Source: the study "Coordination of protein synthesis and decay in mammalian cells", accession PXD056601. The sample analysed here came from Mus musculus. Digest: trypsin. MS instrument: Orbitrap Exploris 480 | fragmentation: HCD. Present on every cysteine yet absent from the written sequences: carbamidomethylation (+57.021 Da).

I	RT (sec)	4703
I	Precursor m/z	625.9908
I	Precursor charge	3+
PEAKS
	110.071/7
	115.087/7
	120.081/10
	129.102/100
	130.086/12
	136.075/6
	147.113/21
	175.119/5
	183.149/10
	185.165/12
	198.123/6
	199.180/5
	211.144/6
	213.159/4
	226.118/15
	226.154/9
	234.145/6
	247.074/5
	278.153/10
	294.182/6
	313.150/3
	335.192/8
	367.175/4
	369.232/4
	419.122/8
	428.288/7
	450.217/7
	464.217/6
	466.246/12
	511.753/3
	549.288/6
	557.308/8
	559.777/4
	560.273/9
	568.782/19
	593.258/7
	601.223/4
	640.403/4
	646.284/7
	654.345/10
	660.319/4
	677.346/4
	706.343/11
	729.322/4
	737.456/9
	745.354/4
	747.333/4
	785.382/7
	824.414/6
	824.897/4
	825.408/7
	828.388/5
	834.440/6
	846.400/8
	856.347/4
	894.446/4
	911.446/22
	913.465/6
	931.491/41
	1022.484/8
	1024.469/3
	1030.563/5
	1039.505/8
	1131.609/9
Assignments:
147.113  y1
278.153  y2
464.217  y4
593.258  y5
706.343  y6
834.440  y7
931.491  y8
466.246  y8^2+
1030.563  y9
1131.609  y10
824.897  y15^2+
646.284  b6
745.354  b7
846.400  b8
129.102  y1-H2O
130.086  y1-NH3
557.308  y10-H2O^2+
211.144  b2-NH3
828.388  b8-H2O
419.122  int(GDMD)
654.345  int(PKIEGE)
Interpretation: VKGDMDVTVPKIEGEMK
Estimated confidence: 99%
Competing matches: none found
Formula: C80H138N20O27S2
Precursor error: +1.3 ppm
Matched intensity: 50%
Bond coverage: 11 of 16
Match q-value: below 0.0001
Source protein: AHNAK nucleoprotein (Ahnak, E9Q616)
Neutral mass: 1874.951 Da